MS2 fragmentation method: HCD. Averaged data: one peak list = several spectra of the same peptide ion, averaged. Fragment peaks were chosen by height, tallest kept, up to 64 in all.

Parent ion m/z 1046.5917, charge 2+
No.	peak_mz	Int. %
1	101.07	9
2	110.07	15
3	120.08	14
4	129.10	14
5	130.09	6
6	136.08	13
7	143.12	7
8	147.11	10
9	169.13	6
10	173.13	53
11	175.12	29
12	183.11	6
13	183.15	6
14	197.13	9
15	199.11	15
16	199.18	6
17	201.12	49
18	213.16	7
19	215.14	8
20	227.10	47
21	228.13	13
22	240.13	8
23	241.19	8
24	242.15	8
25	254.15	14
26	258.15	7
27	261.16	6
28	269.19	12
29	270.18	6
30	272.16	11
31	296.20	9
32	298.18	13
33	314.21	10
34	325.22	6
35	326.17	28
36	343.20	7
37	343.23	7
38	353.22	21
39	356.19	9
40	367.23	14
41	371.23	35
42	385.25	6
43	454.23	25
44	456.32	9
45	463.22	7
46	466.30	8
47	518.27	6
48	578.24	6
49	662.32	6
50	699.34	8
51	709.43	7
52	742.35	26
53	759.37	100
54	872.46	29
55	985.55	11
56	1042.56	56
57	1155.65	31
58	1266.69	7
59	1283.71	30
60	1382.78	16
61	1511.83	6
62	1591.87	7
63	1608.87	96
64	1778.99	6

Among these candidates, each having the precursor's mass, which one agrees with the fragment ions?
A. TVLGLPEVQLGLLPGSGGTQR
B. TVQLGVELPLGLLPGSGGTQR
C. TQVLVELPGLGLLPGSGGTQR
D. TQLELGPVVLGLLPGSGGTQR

Option: A; peptide: TVLGLPEVQLGLLPGSGGTQR. Match counts for b and y ions: 16 for A, 9 for B, 8 for C and 9 for D.

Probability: 0.99
Marked peaks: 759.37 (y8) | 1608.87 (y16) | 1042.56 (y11) | 173.13 (a2) | 201.12 (b2) | 227.10 (internal-PE) | 371.23 (b4) | 1155.65 (y12) | 1283.71 (y13) | 872.46 (y9) | 175.12 (y1) | 326.17 (internal-PEV) | 742.35 (y8-NH3) | 454.23 (internal-PEVQ) | 353.22 (b4-H2O) | 1382.78 (y14) | 199.11 (internal-PE-CO) | 228.13 (internal-VQ) | 985.55 (y10) | 314.21 (b3) | 101.07 (Imm-Q) | 296.20 (b3-H2O) | 466.30 (b5-H2O) | 242.15 (internal-QL) | 343.23 (a4) | 213.16 (internal-VL) | 1778.99 (y18) | 1511.83 (y15) | 183.11 (b2-H2O) | 270.18 (internal-VLG) | 518.27 (y5) | 662.32 (y7)